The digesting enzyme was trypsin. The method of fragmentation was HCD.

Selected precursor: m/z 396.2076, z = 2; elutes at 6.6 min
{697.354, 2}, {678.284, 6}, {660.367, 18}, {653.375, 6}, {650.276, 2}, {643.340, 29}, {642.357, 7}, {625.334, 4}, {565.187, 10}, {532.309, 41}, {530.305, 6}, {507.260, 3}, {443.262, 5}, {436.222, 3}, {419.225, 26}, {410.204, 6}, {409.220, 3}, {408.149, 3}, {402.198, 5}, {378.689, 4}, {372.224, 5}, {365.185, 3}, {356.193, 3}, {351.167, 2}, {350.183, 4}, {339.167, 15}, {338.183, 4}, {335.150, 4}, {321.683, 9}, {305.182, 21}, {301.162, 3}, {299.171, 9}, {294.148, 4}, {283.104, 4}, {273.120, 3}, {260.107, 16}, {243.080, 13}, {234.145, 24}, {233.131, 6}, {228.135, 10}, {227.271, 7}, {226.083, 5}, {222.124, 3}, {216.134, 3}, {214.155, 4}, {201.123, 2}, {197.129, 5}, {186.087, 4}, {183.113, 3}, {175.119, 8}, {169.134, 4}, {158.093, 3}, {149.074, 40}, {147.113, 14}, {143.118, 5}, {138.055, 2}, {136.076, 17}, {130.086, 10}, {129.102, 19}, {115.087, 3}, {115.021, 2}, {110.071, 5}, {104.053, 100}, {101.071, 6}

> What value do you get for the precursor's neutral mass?
A neutral mass of 790.401 Da follows from (m/z − 1.00728) × 2.

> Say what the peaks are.
  147.113 y1 +K
  234.145 y2 +S
  305.182 y3 +A
  419.225 y4 +N
  532.309 y5 +I
  660.367 y6 +Q
  260.107 b2 +MQ
  129.102 y1-H2O
  130.086 y1-NH3
  216.134 y2-H2O
  402.198 y4-NH3
  642.357 y6-H2O
  643.340 y6-NH3
  321.683 y6-H2O^2
  243.080 b2-NH3
  158.093 int. NA-CO
  186.087 int. NA
  228.135 int. IN
  273.120 int. NAS
  299.171 int. INA
  356.193 int. QIN
  101.071 immonium Q
  104.053 immonium M

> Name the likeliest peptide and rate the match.
MQINASK (confidence 0.99)

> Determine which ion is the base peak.
Assignment for m/z 104.053: immonium M, i.e. the immonium ion of methionine.

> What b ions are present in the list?
b2.

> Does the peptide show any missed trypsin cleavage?
No missed cleavages.

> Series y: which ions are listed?
y1, y2, y3, y4, y5 and y6.